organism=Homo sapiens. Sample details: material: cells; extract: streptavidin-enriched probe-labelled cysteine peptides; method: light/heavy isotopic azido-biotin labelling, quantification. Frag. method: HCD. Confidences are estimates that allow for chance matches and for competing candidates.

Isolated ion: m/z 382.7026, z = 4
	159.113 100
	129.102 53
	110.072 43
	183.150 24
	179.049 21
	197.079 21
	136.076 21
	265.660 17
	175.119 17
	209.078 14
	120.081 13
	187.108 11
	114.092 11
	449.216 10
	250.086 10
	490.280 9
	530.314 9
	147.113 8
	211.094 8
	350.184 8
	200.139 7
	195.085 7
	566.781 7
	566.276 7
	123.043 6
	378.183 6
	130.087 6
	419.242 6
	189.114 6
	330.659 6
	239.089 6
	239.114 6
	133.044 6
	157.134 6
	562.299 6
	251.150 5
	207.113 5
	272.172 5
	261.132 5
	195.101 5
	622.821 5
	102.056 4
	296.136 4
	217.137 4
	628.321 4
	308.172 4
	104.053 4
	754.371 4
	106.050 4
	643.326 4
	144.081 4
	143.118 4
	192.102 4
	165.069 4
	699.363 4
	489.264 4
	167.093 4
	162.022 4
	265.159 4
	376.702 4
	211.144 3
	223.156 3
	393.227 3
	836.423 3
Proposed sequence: SVPLGHTHHLAKAC(cam), confident, 99%
Modified residues: carbamidomethylation on C14 | Calculated mass: 1526.7776 Da | Bond coverage: 10 of 13 | From protein: Importin-4 (IPO4, Q8TEX9) | Organism: Homo sapiens | Order taken from the database: S1-V2, G5-T7
Ion assignments:
	159.113 100 = a2
	129.102 53 = n/a
	110.072 43 = imm H
	183.150 24 = n/a
	179.049 21 = y1
	197.079 21 = n/a
	136.076 21 = n/a
	265.660 17 = n/a
	175.119 17 = n/a
	209.078 14 = n/a
	120.081 13 = n/a
	187.108 11 = b2
	114.092 11 = n/a
	449.216 10 = y4
	250.086 10 = y2
	490.280 9 = n/a
	530.314 9 = n/a
	147.113 8 = n/a
	211.094 8 = n/a
	350.184 8 = y6²⁺
	200.139 7 = n/a
	195.085 7 = n/a
	566.781 7 = y10²⁺ M+1
	566.276 7 = y10²⁺
	123.043 6 = n/a
	378.183 6 = y3
	130.087 6 = n/a
	419.242 6 = n/a
	189.114 6 = n/a
	330.659 6 = n/a
	239.089 6 = n/a
	239.114 6 = n/a
	133.044 6 = imm C(cam)
	157.134 6 = n/a
	562.299 6 = y5
	251.150 5 = n/a
	207.113 5 = n/a
	272.172 5 = n/a
	261.132 5 = n/a
	195.101 5 = n/a
	622.821 5 = y11²⁺
	102.056 4 = n/a
	296.136 4 = internal GHT
	217.137 4 = n/a
	628.321 4 = n/a
	308.172 4 = internal LGH
	104.053 4 = n/a
	754.371 4 = n/a
	106.050 4 = n/a
	643.326 4 = n/a
	144.081 4 = n/a
	143.118 4 = n/a
	192.102 4 = n/a
	165.069 4 = n/a
	699.363 4 = y6
	489.264 4 = n/a
	167.093 4 = n/a
	162.022 4 = n/a
	265.159 4 = n/a
	376.702 4 = n/a
	211.144 3 = n/a
	223.156 3 = n/a
	393.227 3 = n/a
	836.423 3 = y7